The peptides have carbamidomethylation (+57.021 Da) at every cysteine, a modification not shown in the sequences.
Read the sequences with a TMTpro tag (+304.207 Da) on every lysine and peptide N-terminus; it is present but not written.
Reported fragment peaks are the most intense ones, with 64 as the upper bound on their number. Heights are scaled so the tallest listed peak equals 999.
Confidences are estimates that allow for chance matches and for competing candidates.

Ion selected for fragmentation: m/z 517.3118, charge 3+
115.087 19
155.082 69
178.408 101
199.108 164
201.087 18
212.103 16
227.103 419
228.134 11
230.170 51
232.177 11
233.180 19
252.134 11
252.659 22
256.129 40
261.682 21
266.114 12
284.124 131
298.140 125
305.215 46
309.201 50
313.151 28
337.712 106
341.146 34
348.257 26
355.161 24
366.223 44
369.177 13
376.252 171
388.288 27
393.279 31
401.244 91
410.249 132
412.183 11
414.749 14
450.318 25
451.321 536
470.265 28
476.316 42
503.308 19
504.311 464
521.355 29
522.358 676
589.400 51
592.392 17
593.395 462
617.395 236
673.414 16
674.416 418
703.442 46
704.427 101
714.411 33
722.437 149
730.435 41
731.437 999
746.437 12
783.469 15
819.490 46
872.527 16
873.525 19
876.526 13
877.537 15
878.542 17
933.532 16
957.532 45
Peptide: AQLGGPEAAK
Reliability: 99%
Modifications: only the fixed ones
Elemental formula: C56[13C]14H118N14[15N]4O20
Calculated mass: 1548.9121 Da
Precursor error: +1.0 ppm
Backbone bonds with an ion: 9 of 9
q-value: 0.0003
Neutral mass: 1548.914 Da
Order not shown by the fragments: none
What each peak is: 731.437 is b5; 522.358 is y2; 451.321 is y1; 504.311 is b2; 593.395 is y3; 227.103 is internal PE; 674.416 is b4; 617.395 is b3; 376.252 is b1; 199.108 is internal PE-CO; 722.437 is y4; 410.249 is y5^2; 284.124 is internal GPE; 298.140 is internal PEA; 704.427 is y4-H2O; 401.244 is y5-H2O^2; 155.082 is internal GP; 589.400 is a3; 305.215 is cleaved tag; 703.442 is a5; 819.490 is y5; 957.532 is b7; 476.316 is a2; 341.146 is internal GGPE; 714.411 is b5-NH3; 348.257 is a1; 355.161 is internal GPEA; 261.682 is y2^2; 201.087 is internal EA; 933.532 is y7; 212.103 is internal GGP; 369.177 is internal PEAA; 266.114 is internal GPE-H2O; 228.134 is internal LGG

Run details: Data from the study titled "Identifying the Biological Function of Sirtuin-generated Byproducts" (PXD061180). The sample analysed here came from Homo sapiens. The sample: strain: HCT116; material: cell lysate; extract: soluble fraction after 48-58 °C heat gradient; multiplexed treatments: water control, O-acetyl-ADP-ribose, ADP-ribose, nicotinamide, NAD, AMP (1 mM each). Digestion of the proteins employed trypsin. The measurements used Orbitrap Fusion Lumos as the mass spectrometer and HCD for fragmentation.